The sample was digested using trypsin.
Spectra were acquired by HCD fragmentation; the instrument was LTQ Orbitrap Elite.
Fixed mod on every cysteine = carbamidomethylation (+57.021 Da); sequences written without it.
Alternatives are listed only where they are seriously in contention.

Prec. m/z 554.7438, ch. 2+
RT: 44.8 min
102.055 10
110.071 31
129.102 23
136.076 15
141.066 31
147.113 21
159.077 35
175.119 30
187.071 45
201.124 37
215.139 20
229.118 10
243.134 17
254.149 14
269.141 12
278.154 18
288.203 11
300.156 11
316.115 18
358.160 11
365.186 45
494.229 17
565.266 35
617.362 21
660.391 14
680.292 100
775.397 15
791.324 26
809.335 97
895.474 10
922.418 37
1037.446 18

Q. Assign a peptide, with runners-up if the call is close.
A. ADLEDAEAM(ox)K, probability 99%

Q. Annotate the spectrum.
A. 680.29 is y(6), 809.34 is y(7), 187.07 is b(2), 365.19 is y(3), 922.42 is y(8), 201.12 is DL-CO internal, 565.27 is y(5), 159.08 is a(2), 791.32 is y(7)-H2O, 129.10 is y(1)-H2O, 147.11 is y(1), 215.14 is LE-CO internal, 1037.45 is y(9), 316.12 is EDA internal, 494.23 is y(4), 243.13 is LE internal, 300.16 is b(3), 358.16 is DLE internal, 102.06 is E immonium, 229.12 is DL internal

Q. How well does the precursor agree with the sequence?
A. Against the calculated m/z of 554.7450, the error is -2.1 ppm.